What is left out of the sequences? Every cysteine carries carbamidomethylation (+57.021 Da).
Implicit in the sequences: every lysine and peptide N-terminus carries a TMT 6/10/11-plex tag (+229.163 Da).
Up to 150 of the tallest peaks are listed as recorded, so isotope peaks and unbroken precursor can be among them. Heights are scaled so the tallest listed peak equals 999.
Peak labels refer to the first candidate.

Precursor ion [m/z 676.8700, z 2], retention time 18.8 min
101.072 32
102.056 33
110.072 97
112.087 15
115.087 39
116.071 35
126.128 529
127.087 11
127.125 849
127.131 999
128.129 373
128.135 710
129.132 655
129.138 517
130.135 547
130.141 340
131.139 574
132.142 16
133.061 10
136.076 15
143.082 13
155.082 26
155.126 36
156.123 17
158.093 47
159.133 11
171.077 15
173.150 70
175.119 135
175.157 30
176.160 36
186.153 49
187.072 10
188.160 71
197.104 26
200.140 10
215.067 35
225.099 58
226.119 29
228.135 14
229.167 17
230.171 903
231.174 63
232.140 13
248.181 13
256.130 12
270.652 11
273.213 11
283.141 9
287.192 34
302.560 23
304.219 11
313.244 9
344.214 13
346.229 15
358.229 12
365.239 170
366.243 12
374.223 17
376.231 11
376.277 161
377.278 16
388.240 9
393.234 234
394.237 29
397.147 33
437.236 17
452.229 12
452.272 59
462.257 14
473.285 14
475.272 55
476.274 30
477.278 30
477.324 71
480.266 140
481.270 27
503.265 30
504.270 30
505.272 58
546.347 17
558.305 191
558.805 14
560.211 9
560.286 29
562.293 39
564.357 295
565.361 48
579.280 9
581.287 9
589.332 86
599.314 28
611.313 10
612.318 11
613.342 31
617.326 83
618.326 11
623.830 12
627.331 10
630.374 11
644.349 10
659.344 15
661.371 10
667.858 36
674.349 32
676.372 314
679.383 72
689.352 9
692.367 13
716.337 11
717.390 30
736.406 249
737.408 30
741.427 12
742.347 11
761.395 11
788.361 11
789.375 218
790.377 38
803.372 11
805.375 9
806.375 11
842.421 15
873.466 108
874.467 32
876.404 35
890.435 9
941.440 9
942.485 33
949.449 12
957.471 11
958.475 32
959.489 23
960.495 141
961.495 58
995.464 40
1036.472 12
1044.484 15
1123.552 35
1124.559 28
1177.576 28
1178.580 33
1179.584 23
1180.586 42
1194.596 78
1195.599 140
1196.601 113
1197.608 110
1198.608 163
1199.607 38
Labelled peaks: 110.072 [Imm-H], 126.128 [tag reporter], 127.125 [tag reporter], 127.131 [tag reporter], 128.129 [tag reporter], 128.135 [tag reporter], 129.132 [tag reporter], 129.138 [tag reporter], 130.135 [tag reporter], 130.141 [tag reporter], 131.139 [tag reporter], 132.142 [tag reporter+i], 136.076 [Imm-Y], 197.104 [internal SH-CO], 225.099 [internal SH], 230.171 [tag ion], 231.174 [tag ion+i], 365.239 [a1], 366.243 [a1+i], 376.277 [y1], 377.278 [y1+i], 393.234 [b1], 394.237 [b1+i], 397.147 [internal SHGD], 437.236 [y6²⁺], 452.272 [a2], 462.257 [b2-H2O], 477.324 [y2], 480.266 [b2], 481.270 [b2+i], 546.347 [y3-H2O], 564.357 [y3], 565.361 [y3+i], 589.332 [a3], 599.314 [b3-H2O], 617.326 [b3], 618.326 [b3+i], 661.371 [y4-H2O], 667.858 [p-H2O²⁺], 674.349 [b4], 679.383 [y4], 736.406 [y5], 737.408 [y5+i], 789.375 [b5], 790.377 [b5+i], 873.466 [y6], 874.467 [y6+i], 876.404 [b6], 942.485 [y7-H2O], 960.495 [y7], 961.495 [y7+i]
Top hit: YSHGDSTK
Certainty: 99%
Calculated mass: 1351.7138 Da
Precursor error: +8.6 ppm
Matched intensity: 76%
Source protein: Protein phosphatase 1 regulatory subunit 3A (Ppp1r3a, Q99MR9)
Residues: 477-484

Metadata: The sample comes from Mus musculus. Experimental condition: material: skeletal muscle. Proteins were proteolysed with trypsin. Instrument of acquisition: Q Exactive HF.